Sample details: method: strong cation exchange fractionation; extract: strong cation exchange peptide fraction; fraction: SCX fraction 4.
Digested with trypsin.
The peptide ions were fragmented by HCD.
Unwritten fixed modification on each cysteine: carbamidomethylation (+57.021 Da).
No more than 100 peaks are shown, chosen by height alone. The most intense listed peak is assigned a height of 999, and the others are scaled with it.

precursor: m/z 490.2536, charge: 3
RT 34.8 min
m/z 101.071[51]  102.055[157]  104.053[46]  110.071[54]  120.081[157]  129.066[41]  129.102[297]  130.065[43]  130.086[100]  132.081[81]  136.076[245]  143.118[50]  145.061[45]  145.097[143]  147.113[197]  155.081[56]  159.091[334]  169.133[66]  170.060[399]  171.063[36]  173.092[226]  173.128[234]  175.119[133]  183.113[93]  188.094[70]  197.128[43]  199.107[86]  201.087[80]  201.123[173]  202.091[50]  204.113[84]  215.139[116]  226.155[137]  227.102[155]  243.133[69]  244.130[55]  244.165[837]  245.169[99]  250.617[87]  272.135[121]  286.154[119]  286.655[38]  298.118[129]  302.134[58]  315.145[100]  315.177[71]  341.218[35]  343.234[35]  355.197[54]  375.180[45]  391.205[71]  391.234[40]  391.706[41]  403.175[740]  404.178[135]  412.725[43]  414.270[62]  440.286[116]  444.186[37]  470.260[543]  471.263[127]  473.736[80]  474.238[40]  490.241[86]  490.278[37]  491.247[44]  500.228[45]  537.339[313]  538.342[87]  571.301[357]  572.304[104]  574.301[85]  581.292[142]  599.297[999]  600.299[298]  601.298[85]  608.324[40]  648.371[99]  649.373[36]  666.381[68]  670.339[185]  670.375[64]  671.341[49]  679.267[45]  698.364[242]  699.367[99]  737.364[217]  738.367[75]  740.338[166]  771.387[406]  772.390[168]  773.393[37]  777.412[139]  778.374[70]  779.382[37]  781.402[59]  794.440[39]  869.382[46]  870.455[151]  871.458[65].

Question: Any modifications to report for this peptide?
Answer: Modifications to report: none.

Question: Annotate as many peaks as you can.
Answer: 147.113: y1 | 244.165: y2 | 470.260: y4 | 670.339: y6 | 771.387: y7 | 272.135: b2 | 403.175: b3 | 500.228: b4 | 250.617: b4^2 | 599.297: b5 | 698.364: b6 | 870.455: b8 | 129.102: y1-H2O | 130.086: y1-NH3 | 226.155: y2-H2O | 355.197: y3-H2O | 781.402: b7-H2O | 391.205: b7-H2O^2 | 375.180: a3 | 571.301: a5 | 145.097: int(TA-CO) | 155.081: int(TA-H2O) | 169.133: int(PV-CO) | 173.092: int(TA) | 173.128: int(VT-CO) | 183.113: int(VT-H2O) | 197.128: int(PV) | 199.107: int(EP-CO) | 201.087: int(AE) | 201.123: int(VT) | 227.102: int(EP) | 302.134: int(TAE) | 102.055: E immonium | 104.053: M immonium | 245.169: y2 isotope | 391.706: b7-H2O^2 isotope | 404.178: b3 isotope | 471.263: y4 isotope | 572.304: a5 isotope | 600.299: b5 isotope | 601.298: b5 2nd isotope | 671.341: y6 isotope | 699.367: b6 isotope | 772.390: y7 isotope | 773.393: y7 2nd isotope | 871.458: b8 isotope

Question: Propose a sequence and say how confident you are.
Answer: RDMPVVTAEPEPK (0.99)

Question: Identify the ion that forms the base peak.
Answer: The annotation at m/z 599.297 is b5, which stands for the first 5 residues (RDMPV), charge 1+.

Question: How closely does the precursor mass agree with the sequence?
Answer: The error is -0.1 ppm, given a calculated m/z of 490.2537.

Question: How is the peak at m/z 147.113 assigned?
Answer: The peak at m/z 147.113 is assigned to y1, which represents the last residue (K), charge 1+.

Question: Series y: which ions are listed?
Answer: y1, y2, y4, y6 and y7.